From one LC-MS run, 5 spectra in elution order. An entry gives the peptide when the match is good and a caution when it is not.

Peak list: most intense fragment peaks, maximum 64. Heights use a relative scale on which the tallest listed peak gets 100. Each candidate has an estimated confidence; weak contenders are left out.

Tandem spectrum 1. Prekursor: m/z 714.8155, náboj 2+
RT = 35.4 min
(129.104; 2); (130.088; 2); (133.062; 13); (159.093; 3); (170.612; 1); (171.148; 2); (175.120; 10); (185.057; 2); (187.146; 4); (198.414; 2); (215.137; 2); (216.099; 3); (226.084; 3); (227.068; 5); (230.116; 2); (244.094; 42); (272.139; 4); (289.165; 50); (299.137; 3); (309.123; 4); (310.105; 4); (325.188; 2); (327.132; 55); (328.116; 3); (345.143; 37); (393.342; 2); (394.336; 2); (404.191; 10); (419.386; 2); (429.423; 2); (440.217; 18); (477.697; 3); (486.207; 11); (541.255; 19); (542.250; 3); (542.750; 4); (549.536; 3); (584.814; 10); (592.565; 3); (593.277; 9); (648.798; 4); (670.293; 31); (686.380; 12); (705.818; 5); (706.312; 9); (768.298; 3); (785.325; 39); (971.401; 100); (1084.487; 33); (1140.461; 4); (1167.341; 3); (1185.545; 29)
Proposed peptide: N(+0.98)QTIWDEHDNR (70%); else NQ(+0.98)TIWDEHDNR (30%)
Positional isomers that this scan does not fully resolve.
Species: Homo sapiens
Observed mass: 1427.616 Da
Fragment assignments (top candidate):
971.401,y7
327.132,b3-H2O
289.165,y2
244.094,b2
785.325,y6
345.143,b3
1084.487,y8
670.293,y5
1185.545,y9
541.255,y4
440.217,b4-H2O
486.207,y7²⁺
404.191,y3
175.120,y1
706.312,prec-NH3²⁺
593.277,y9²⁺
227.068,b2-NH3
705.818,prec-H2O²⁺
542.750,y8²⁺
648.798,y10-NH3²⁺
1140.461,b9
272.139,y2-NH3
328.116,b3-NH3
226.084,b2-H2O
216.099,a2
159.093,W immonium
768.298,y6-NH3
477.697,y7-NH3²⁺
230.116,int QT

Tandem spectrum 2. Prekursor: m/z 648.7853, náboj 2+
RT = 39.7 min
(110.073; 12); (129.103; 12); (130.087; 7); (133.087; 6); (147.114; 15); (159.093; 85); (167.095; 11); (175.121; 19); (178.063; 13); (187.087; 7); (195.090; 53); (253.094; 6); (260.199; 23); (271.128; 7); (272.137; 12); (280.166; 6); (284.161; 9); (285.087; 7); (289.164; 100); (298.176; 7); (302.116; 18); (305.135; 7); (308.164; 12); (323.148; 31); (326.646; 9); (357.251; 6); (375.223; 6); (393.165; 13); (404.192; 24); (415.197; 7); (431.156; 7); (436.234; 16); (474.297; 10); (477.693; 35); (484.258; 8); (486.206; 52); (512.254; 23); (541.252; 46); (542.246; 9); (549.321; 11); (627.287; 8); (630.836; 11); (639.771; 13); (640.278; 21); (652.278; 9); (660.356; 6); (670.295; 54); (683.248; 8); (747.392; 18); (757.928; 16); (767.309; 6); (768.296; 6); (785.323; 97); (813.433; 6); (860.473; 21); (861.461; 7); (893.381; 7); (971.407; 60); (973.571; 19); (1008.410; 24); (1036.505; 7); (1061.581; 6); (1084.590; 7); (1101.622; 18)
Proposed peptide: (-17.03)-QTIWDEHDNR (99%)
Backbone bonds with an ion: 7 of 9
Species: Homo sapiens
Observed mass: 1295.556 Da
Residues whose order the peaks leave open: Q1-I3
Fragment assignments:
289.164,y2
785.323,y6
159.093,W immonium
971.407,y7
670.295,y5
486.206,y7²⁺
541.252,y4
477.693,y7-NH3²⁺
404.192,y3
1008.410,b8
512.254,b4
640.278,prec-NH3²⁺
175.121,y1
302.116,int WD
393.165,y6²⁺
110.073,H immonium
308.164,b3-H2O
272.137,y2-NH3
652.278,y5-H2O
326.646,y5-H2O²⁺
484.258,a4
627.287,b5
431.156,int WDE
893.381,b7
298.176,a3
415.197,int IWD
767.309,y6-H2O
253.094,int HD
768.296,y6-NH3

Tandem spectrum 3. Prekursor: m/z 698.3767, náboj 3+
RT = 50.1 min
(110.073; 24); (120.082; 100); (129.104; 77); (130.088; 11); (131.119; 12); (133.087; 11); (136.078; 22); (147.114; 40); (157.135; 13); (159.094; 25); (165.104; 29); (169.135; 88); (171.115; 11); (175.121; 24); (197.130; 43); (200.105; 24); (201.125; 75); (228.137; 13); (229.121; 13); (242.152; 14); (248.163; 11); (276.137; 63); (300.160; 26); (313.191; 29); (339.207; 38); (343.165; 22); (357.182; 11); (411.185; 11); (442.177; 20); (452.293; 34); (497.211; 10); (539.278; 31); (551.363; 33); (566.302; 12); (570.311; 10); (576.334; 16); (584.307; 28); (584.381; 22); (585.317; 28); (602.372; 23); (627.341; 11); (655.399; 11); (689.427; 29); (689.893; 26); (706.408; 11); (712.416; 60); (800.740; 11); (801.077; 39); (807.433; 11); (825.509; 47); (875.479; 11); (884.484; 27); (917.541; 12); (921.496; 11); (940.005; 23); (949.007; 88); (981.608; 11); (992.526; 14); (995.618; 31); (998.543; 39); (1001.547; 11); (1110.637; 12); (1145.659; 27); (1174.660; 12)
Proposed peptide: PVEDELHKEVEVIEATKK (90%)
Backbone bonds with an ion: 8 of 17
Species: Homo sapiens
Observed mass: 2092.108 Da
Residues whose order the peaks leave open: D4-K8, E9-V10, E11-V12, E14-K17
Fragment assignments:
169.135,a2
949.007,y16²⁺
129.104,y1-H2O
197.130,b2
147.114,y1
998.543,y17²⁺
689.427,y6
1145.659,y10
884.484,y15²⁺
110.073,H immonium
940.005,y16-H2O²⁺
576.334,y5
917.541,y8
875.479,y15-H2O²⁺
130.088,y1-NH3

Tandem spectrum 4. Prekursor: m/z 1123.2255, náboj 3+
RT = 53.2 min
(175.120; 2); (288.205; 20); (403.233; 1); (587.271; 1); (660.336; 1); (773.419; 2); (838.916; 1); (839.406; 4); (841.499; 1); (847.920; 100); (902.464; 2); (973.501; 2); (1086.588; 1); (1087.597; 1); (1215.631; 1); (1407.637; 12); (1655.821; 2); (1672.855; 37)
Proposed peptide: M(+15.99)EKVYSELKWQEKNTLEEIAELQEDIR (90%)
Backbone bonds with an ion: 10 of 26
Species: Homo sapiens
Observed mass: 3366.655 Da
Residues whose order the peaks leave open: M1-K13, N14-E17, Q23-E24
Fragment assignments:
1672.855,y14
288.205,y2
973.501,y8
175.120,y1
773.419,y6
1655.821,y14-NH3
902.464,y7
403.233,y3
1087.597,y9+i
1086.588,y9
1215.631,y10
660.336,y5

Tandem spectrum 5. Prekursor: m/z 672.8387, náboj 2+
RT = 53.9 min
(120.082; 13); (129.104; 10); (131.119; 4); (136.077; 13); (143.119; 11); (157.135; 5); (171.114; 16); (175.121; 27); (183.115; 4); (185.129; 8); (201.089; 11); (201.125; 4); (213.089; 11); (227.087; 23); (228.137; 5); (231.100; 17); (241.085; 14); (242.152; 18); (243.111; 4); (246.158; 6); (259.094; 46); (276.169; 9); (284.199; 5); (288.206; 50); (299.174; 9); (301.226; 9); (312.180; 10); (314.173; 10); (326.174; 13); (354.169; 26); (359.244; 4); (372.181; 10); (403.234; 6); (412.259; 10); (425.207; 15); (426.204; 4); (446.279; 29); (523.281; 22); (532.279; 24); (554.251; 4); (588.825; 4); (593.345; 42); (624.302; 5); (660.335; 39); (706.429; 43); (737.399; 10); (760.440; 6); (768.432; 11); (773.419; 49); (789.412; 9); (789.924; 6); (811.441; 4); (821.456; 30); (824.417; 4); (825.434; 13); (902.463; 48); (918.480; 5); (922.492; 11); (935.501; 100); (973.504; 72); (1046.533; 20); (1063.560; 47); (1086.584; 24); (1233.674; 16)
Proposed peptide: EEIAELQEDIR (99%)
Backbone bonds with an ion: 9 of 10
Species: Homo sapiens
Observed mass: 1343.663 Da
Residues whose order the peaks leave open: none
Fragment assignments:
973.504,y8
288.206,y2
773.419,y6
902.463,y7
259.094,b2
660.335,y5
175.121,y1
354.169,b3-H2O
532.279,y4
1086.584,y9
242.152,int LQ
231.100,a2
425.207,b4-H2O
241.085,b2-H2O
201.089,int AE
372.181,b3
314.173,int EIA
185.129,int IA
403.234,y3
157.135,int IA-CO
554.251,b5-H2O

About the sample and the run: The sample was prepared from Homo sapiens. Frag. method: HCD.